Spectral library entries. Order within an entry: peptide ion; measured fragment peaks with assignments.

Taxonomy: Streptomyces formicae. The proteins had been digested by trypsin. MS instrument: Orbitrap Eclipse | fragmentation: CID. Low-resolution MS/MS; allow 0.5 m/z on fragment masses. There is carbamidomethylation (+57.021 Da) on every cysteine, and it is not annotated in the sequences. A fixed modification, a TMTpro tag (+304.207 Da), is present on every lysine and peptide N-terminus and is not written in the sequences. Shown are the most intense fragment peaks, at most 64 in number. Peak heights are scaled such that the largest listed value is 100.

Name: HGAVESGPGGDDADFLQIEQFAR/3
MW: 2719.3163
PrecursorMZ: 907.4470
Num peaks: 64
393.2 17 y3
521.3 30 y4
548.8 15 b9^2+
570.3 17 b3
634.8 23 b11^2+
635.3 18
650.4 77 y5
651.3 34 y5 M+1
669.4 31 b4 or y11^2+
692.4 33 b12^2+
692.9 19
727.8 31
728.3 31 b13^2+
728.8 18
763.4 64 y6
764.3 34 y6 M+1
785.3 78 b14^2+
785.8 60
786.3 27
798.4 54 b5
799.4 19 b5 M+1
850.1 20 b15-18^2+
855.0 21
855.5 26
858.8 59
859.3 67 b15^2+
859.8 26
885.5 33 b6
886.4 19 b6 M+1
889.8 42
890.4 61 y16^2+
890.7 30
891.5 57 y7
892.5 57
924.4 15 b7-18
942.5 54 b7
943.3 19 b7 M+1
961.9 15
962.4 25 y18^2+
979.4 63
979.9 93 b17^2+
980.4 33
1004.5 53 y8
1005.4 32 y8 M+1
1027.5 22 b18-17^2+ or b18-18^2+
1036.0 26
1036.5 100 b18^2+
1036.9 28
1100.4 24
1101.0 40 b19^2+
1101.5 22
1151.6 45 y9
1152.6 35 y9 M+1
1165.1 27
1165.6 18
1238.5 29 b21^2+
1239.0 20
1266.6 28 y10
1267.6 44
1268.6 17
1274.1 34 b22^2+
1274.6 20
1338.6 27
1453.7 18
ID confidence: firm

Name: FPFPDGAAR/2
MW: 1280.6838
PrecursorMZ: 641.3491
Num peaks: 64
230.1 2
270.0 2
272.1 2
305.2 3
357.2 5 y4-17
374.2 100 y4
375.3 6 y4 M+1
418.3 2
424.2 18 a1
451.2 5
452.2 87 b1
453.2 4 b1 M+1
483.2 3
483.7 2
519.3 2
580.8 2
586.3 4 y6
592.3 2
606.1 3
615.3 4
620.4 9
623.5 5
624.1 2
629.3 5
629.8 2
632.4 18 p-18^2+
632.9 3
664.3 2
689.5 2
696.5 23 b3
733.2 2
735.4 4
802.8 2
813.4 2 y8-17
830.4 98 y8
831.4 11 y8 M+1
844.3 3
844.8 2
864.4 3
878.5 2
907.4 2
908.5 96 b5
909.3 12 b5 M+1
909.8 2
923.4 3
977.4 7
994.5 3
1010.5 2
1036.5 6 b7
1049.4 2
1050.5 3
1052.5 11
1107.5 12 b8
1120.6 9
1121.6 26
1122.6 12
1123.6 10
1124.5 35
1125.5 41
1126.5 48
1127.0 5
1127.6 34
1128.5 7
1152.5 3
ID confidence: firm

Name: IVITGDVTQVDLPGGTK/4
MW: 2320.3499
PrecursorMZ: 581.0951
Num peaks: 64
366.2 11
366.7 4
373.2 14
382.2 25 y5^2+
382.7 7
385.8 10
418.3 4 b1
434.2 10
434.7 13
451.3 17 y1
452.3 20
468.1 4
487.3 24
487.8 15
496.2 6
501.8 63 b7^2+
502.3 23
507.7 5
515.9 7
517.4 9 b2
525.2 4
536.8 22 y8-18^2+
537.4 13
543.3 7 b8-18^2+
545.8 5 y8^2+
552.3 36 y2
552.9 11
553.3 17
555.0 4
558.6 11
559.0 12
563.3 49
567.7 6
568.2 4
572.3 100
600.8 21
601.4 10
609.8 7 y9^2+
610.4 5
616.3 6 b9^2+
616.8 4
624.8 6
630.5 18 b3
651.4 47 y10-18^2+
651.9 42
652.4 10
660.2 12 y10^2+
660.6 6
661.0 10
665.9 21 b10^2+
666.5 25
700.9 4
723.5 11 b11^2+
731.5 5 b4
745.4 5 y5-18
758.4 5
758.9 7
780.1 18 b12^2+
780.9 6
786.9 10
787.4 9
903.5 13 b6
904.4 5 b6 M+1
1002.6 6 b7
ID confidence: firm

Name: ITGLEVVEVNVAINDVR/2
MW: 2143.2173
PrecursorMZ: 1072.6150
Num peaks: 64
390.4 16 a1
418.3 30 b1
519.3 13 b2
688.3 15
689.4 16 b4
818.4 42 b5
819.5 17 b5 M+1
900.4 32 y8
901.5 17 y8 M+1
917.5 47 b6
918.4 23 b6 M+1
972.5 18
999.5 61 y9
1000.6 44 y9 M+1
1016.5 30 b7
1017.3 19
1017.7 24
1019.5 21
1034.5 14
1037.8 13
1038.4 17
1040.9 20
1048.9 17
1055.5 30
1059.5 17
1060.5 21
1061.5 32
1085.5 21
1086.4 13
1128.6 28 y10
1129.5 33
1145.4 16
1145.8 24 b8
1146.6 34
1227.6 18 y11
1228.5 42
1244.6 30 b9
1245.6 30
1317.6 19
1326.8 23 y12
1327.7 47
1359.7 20
1455.7 20 y13
1456.5 23
1456.9 19
1457.8 24 b11
1458.8 30
1507.7 14
1626.9 43
1627.9 19
1643.0 16
1727.0 17 y16
1727.8 100
1728.8 32
1840.7 14
1871.9 49
1984.0 16
1984.7 16
1985.1 15
1987.0 17
1988.1 34
1988.9 28
1989.9 65
1991.0 46
ID confidence: firm

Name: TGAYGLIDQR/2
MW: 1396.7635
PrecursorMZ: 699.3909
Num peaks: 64
285.1 2 y2-18
286.1 4 y2-17
303.2 40 y2
304.1 3
323.1 2
377.2 2
406.3 2 b1
418.2 2 y3
451.3 5
463.2 2 b2
531.2 3 y4
534.3 6 b3
624.4 2
625.3 4
637.9 2
638.8 3
646.6 3
647.0 8
647.3 9
662.8 2
664.6 15
665.4 2
667.4 25
673.3 5
677.3 5
678.5 5
678.9 3
681.2 8
681.6 5
687.4 4
690.4 14 p-18^2+
690.8 3
719.5 2
754.4 4 b5
839.3 2
855.3 2
864.5 3 y7
867.4 8 b6
888.8 2
889.3 4
890.0 3
968.0 2
970.5 3
970.9 2
971.6 2
980.5 11 b7
981.6 2 b7 M+1
992.3 4
992.7 2
1093.5 3
1095.6 100 b8
1096.6 13 b8 M+1
1168.5 5
1223.4 3
1224.5 2
1236.6 5
1237.6 6
1238.4 3
1239.6 2
1240.6 6
1241.6 26
1242.7 32
1243.6 7
1270.7 2
ID confidence: firm